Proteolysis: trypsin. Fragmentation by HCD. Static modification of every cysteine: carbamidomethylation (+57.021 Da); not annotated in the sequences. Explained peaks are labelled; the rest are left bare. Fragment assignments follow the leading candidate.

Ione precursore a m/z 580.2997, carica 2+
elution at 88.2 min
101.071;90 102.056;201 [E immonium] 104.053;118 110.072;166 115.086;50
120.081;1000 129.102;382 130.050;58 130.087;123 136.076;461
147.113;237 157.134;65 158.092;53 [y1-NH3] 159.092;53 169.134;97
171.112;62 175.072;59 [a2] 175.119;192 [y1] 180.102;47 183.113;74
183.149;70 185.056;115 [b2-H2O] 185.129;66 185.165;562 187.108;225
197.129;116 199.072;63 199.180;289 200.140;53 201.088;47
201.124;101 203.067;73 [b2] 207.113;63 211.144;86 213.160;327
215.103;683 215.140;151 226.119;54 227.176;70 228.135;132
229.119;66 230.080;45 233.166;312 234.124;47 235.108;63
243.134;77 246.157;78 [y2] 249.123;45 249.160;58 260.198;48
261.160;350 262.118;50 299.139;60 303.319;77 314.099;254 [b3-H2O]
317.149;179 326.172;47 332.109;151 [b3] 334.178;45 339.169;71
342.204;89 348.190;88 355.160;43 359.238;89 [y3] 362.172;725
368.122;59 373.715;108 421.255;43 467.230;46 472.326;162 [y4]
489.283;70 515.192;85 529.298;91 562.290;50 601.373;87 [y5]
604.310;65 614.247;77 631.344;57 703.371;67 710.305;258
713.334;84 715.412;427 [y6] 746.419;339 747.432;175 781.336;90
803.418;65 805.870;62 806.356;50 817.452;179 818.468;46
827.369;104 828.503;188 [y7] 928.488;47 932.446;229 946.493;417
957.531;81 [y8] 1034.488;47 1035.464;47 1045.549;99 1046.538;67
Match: DSEINEILAR
Confidence: very likely, 90%
Chemical formula: C48H82N14O19
Calculated monoisotopic mass: 1158.5881 Da
Intensity explained: 16%
Bonds covered: 8 of 9
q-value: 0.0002
Precursor neutral mass: 1158.585 Da